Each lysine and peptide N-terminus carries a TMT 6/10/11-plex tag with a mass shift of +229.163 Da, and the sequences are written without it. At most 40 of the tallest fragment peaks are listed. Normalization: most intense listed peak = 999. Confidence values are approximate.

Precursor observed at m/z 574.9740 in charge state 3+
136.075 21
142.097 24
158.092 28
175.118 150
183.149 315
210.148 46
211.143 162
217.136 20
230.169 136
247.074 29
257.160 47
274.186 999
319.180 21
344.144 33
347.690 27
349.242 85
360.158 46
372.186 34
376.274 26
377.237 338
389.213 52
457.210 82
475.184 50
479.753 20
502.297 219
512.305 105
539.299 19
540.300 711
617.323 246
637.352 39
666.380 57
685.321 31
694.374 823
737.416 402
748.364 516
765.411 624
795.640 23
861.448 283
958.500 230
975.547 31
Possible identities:
- FYPGAPLMDIDVR	confident
Mods: only the fixed ones; Theoretical neutral mass: 1721.9014 Da; Intensity explained: 97%; Bond coverage: 12 of 12; Protein: GH12395p (CG17837, Q95SN8); Residues the ladder does not order: none
Assignments:
136.075 21 "immonium Y"
142.097 24 "unknown"
158.092 28 "y1-NH3"
175.118 150 "y1"
183.149 315 "PL-CO internal"
210.148 46 "unknown"
211.143 162 "PL internal"
217.136 20 "unknown"
230.169 136 "cleaved tag"
247.074 29 "MD internal"
257.160 47 "y2-NH3"
274.186 999 "y2"
319.180 21 "unknown"
344.144 33 "DID internal"
347.690 27 "unknown"
349.242 85 "a1"
360.158 46 "LMD internal"
372.186 34 "y3-NH3"
376.274 26 "unknown"
377.237 338 "b1"
389.213 52 "y3"
457.210 82 "PLMD internal"
475.184 50 "MDID internal"
479.753 20 "y8++"
502.297 219 "y4"
512.305 105 "a2"
539.299 19 "unknown"
540.300 711 "b2"
617.323 246 "y5"
637.352 39 "b3"
666.380 57 "a4"
685.321 31 "PLMDID internal"
694.374 823 "b4"
737.416 402 "a5"
748.364 516 "y6"
765.411 624 "b5"
795.640 23 "unknown"
861.448 283 "y7"
958.500 230 "y8"
975.547 31 "b7"

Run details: The sample was prepared from Drosophila melanogaster. The sample: run type: fraction series; strain: w1118; material: thorax (skeletal muscle), male; mixed conditions: age 1 week and 8 weeks; fraction: 3. The protease used was trypsin. Spectra were acquired by HCD fragmentation; the instrument was Orbitrap Fusion.